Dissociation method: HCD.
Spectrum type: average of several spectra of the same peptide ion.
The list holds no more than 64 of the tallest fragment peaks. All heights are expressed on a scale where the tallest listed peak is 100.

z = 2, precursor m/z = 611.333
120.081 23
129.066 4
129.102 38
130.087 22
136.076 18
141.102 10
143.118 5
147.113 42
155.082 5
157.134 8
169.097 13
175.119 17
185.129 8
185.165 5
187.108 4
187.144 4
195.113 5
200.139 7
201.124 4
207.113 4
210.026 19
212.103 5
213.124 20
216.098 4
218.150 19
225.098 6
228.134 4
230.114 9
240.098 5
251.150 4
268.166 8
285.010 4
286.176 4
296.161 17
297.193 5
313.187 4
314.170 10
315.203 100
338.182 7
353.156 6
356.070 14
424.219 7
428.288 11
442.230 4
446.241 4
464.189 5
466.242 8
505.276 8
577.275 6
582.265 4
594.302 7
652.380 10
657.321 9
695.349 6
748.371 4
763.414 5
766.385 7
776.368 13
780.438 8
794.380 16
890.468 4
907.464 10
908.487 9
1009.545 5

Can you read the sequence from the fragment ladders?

Precursor neutral mass is 1220.651 Da (m/z 611.333, charge state 2+).

y-ion ladder, read starting at the C-terminus, from H2O plus a proton (19.018):
y1 147.113: +128.095 = K
y2 218.150: +71.037 = A
y3 315.203: +97.053 = P
y4 428.288: +113.085 = L/I
y6 652.380: +224.092 = a gap, perhaps H + S
y7 780.438: +128.058 = Q
y8 908.487: +128.049 = Q
y9 1009.545: +101.058 = T
Subtracting the last y ion from MH+: 212.11 = unidentified residues

b ladder, read from the N-terminal end, beginning with a proton (1.007):
b(n) 213.124: +212.117 = unidentified residues
b(n) 314.170: +101.046 = T
b(n) 442.230: +128.060 = Q
b(n) 657.321: +215.091 = a gap, perhaps N + T, or Q + S
b(n) 794.380: +137.059 = H
b(n) 907.464: +113.084 = L/I
Going from the last b ion to the whole peptide (MH+ minus water): 296.18 = unidentified residues

Across the two ladders, b 657.321 to the complement of y 652.380: 87.04 = S

The steps fix [gap 212.117]TQQSHLPAK, where a mass stands for residues that they leave open. Any L could be I.

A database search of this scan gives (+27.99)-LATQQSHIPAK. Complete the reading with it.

(+27.99)-LA weighs 212.116, for the gap of 212.117.
Peptide mass: 1220.651 Da (calculated).

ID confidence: almost certain, 99%
What each peak is:
315.203: y3
147.113: y1
129.102: y1-H2O
130.087: y1-NH3
213.124: b2
218.150: y2
296.161: b3-H2O
794.380: b7
776.368: b7-H2O
169.097: int. PA
428.288: y4
314.170: b3
652.380: y6
141.102: int. PA-CO
907.464: b8
230.114: int. TQ
908.487: y8
657.321: b6
505.276: y9++
780.438: y7
466.242: int. QSHI
185.129: a2
766.385: a7
338.182: int. SHI
424.219: b4-H2O
200.139: y2-H2O
353.156: int. QSH
225.098: int. SH
297.193: y3-H2O
195.113: b2-H2O
763.414: y7-NH3
1009.545: y9
212.103: int. TQ-H2O
251.150: int. HI
446.241: y8-NH3++
286.176: a3
216.098: int. QS
201.124: y2-NH3
442.230: b4